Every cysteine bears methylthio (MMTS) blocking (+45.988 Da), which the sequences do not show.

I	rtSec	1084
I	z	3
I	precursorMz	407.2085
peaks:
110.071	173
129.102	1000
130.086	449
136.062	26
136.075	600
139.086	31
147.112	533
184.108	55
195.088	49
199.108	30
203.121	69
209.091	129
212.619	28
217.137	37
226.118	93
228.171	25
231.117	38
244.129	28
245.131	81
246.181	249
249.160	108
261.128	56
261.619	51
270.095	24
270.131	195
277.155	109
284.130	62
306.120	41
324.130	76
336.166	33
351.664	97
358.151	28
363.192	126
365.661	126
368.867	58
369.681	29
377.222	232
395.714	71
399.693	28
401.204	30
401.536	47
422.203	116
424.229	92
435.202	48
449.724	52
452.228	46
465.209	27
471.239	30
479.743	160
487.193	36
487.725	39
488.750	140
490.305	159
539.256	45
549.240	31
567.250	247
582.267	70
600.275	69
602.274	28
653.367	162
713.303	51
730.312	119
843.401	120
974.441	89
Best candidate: DKEGHYIMVK
Match probability: 0.99
Chemical formula: C54H86N14O16S | Theoretical neutral mass: 1218.6067 Da | Precursor mass error: -2.5 ppm | Explained intensity: 82% | Bond coverage: 9 of 9 | Protein match: LINE-1 retrotransposable element ORF2 protein (O00370) | Protein positions: 92-101 | Organism: Homo sapiens | Neutral mass: 1218.604 Da
Labelled peaks: y1 (147.112), y2 (246.181), y3 (377.222), y4 (490.305), y5 (653.367), y6^2 (395.714), y7^2 (424.229), y8^2 (488.750), y9^3 (368.867), b2 (244.129), b5 (567.250), b5^2 (284.130), b6 (730.312), b6^2 (365.661), b7 (843.401), b7^2 (422.203), b8 (974.441), b8^2 (487.725), y1-H2O (129.102), y1-NH3 (130.086), y2-H2O (228.171), y8-H2O^2 (479.743), b2-H2O (226.118), b5-H2O (549.240), a5 (539.256), p-H2O^3 (401.204), p-NH3^3 (401.536), GH internal (195.088), MV-CO internal (203.121), IM-CO internal (217.137), MV internal (231.117), IM internal (245.131), YI-CO internal (249.160), YI internal (277.155), EGH-H2O internal (306.120), EGH internal (324.130), GHY internal (358.151), KEGH internal (452.228), EGHY internal (487.193), H immonium (110.071), Y immonium (136.075)

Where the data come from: Sample organism: Homo sapiens. Experimental condition: material: purified full-length ORF2p protein; treatment: BS3 cross-linker. Digestion protease: trypsin. Recorded with HCD fragmentation (instrument: Orbitrap Exploris 480).